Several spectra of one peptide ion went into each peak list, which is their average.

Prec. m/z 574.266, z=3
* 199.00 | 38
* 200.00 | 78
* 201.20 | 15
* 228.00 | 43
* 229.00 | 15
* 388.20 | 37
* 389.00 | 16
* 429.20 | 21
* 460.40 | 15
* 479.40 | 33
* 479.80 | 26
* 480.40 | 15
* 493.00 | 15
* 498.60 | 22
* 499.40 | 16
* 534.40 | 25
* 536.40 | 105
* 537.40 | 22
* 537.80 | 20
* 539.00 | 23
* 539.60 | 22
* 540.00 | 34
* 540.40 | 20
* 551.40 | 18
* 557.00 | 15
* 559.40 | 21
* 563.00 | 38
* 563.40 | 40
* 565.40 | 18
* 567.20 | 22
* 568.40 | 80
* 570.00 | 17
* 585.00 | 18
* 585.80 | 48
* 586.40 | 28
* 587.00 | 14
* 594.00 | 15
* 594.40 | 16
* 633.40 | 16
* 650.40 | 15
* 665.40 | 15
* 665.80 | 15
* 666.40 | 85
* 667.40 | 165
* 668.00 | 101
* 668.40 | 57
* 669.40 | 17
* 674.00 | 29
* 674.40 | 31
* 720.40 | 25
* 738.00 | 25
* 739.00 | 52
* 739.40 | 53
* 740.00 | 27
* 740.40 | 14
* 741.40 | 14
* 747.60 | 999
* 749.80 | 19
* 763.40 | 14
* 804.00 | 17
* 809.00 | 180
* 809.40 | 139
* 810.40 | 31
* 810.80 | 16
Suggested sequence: NIC[Carbamidomethyl]YVITHGEEKEE
Assignment confidence: firm, 99%
Modified residues: carbamidomethylation on C3 | Molecular formula: C73H113N19O27S | Calculated mass: 1719.7774 Da | Share of listed intensity explained: 45% | Order taken from the database: N1-I2, Y4-I6, G9-E14
Peak identities: {"y_6": 720.40, "y_7++": 429.20, "y_8++": 479.80, "y_11++": 667.40, "y_12++": 747.60, "b_2": 228.00, "y_9++ or y_13+++": 536.40, "prec-H2O+++": 568.40}

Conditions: The biological material was derived from Danio rerio. Fragmentation method: CID. Fragment masses are of low resolution, good to about 0.5 m/z.